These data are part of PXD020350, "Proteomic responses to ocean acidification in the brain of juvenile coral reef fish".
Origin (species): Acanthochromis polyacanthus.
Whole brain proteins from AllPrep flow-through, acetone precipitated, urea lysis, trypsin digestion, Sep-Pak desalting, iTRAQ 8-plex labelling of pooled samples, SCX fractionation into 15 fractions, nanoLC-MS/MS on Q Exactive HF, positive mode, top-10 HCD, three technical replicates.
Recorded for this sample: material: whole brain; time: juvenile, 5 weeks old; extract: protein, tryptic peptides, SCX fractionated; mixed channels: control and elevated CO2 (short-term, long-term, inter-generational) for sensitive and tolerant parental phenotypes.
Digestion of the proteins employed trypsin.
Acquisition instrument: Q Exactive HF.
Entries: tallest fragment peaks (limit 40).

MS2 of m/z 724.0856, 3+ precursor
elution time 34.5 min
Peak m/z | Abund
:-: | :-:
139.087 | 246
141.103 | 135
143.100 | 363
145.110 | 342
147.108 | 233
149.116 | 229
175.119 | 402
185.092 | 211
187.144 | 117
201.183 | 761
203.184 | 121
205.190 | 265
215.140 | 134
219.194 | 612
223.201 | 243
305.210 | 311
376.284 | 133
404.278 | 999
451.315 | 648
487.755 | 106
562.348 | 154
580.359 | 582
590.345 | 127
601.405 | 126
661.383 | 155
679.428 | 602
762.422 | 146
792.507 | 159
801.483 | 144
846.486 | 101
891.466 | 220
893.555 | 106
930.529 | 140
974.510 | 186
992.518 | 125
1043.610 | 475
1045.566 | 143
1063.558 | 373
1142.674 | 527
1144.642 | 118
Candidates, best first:
#1 (itraq8)-VGEATETALTTLVEK(itraq8) (99%)
Elemental formula: C81[13C]14H164N22[15N]2O32
Calculated mass: 2169.2354 Da
Share of listed intensity explained: 47%
Bond coverage: 12 of 14
Order taken from the database: G2-E3, L9-T10
Ion assignments: 451.315 -> y1 +K(itraq8) | 580.359 -> y2 +E | 679.428 -> y3 +V | 792.507 -> y4 +L | 893.555 -> y5 +T | 404.278 -> b1 +(itraq8)-V | 590.345 -> b3 +GE | 661.383 -> b4 +A | 762.422 -> b5 +T | 891.466 -> b6 +E | 992.518 -> b7 +T | 1063.558 -> b8 +A | 974.510 -> b7-H2O | 376.284 -> a1 | 562.348 -> a3 | 187.144 -> LT-CO internal | 215.140 -> LT internal | 305.210 -> tag ion
Further peaks fit a co-eluting peptide: (itraq8)-VLEAEVTLLR [z=2] - 175.119 -> y1 | 601.405 -> y5 | 801.483 -> y7 | 846.486 -> b5 | 1043.610 -> y9